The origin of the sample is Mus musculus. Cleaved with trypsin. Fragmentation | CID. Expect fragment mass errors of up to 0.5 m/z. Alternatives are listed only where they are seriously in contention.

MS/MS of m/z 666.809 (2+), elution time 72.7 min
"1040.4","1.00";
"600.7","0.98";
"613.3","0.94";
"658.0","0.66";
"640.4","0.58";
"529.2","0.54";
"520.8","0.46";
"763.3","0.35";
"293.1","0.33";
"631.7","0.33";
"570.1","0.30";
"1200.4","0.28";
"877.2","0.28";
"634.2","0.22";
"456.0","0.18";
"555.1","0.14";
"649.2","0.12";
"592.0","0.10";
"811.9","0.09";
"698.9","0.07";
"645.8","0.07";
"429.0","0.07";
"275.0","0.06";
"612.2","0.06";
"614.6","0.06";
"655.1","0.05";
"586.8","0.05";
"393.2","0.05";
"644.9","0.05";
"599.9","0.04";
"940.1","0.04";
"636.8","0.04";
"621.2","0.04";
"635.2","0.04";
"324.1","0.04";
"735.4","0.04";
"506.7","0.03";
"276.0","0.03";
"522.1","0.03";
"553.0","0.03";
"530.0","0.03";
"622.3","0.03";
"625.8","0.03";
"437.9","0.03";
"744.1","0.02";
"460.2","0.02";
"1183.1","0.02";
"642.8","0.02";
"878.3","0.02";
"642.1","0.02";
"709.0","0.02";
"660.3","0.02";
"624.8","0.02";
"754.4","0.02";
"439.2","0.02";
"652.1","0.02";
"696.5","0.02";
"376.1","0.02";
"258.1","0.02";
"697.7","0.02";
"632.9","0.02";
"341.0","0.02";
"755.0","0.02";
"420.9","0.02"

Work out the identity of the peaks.
m/z 275.0: y2-H2O
m/z 293.1: y2
m/z 393.2: b1
m/z 437.9: y3-H2O
m/z 456.0: y3
m/z 553.0: y4-NH3
m/z 570.1: y4
m/z 634.2: b3
m/z 635.2: b3+i
m/z 658.0: precursor-H2O²⁺
m/z 698.9: y5
m/z 763.3: b4
m/z 811.9: y6
m/z 877.2: b5
m/z 878.3: b5+i
m/z 940.1: y7
m/z 1040.4: b6
m/z 1200.4: b7

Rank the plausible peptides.
- [+229.1629]-YQLENYC[+57.0215]N: 99%

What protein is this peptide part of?
Insulin-1 (Ins1, P01325), residues 101 to 108; it is shared, with other genes numbering 1.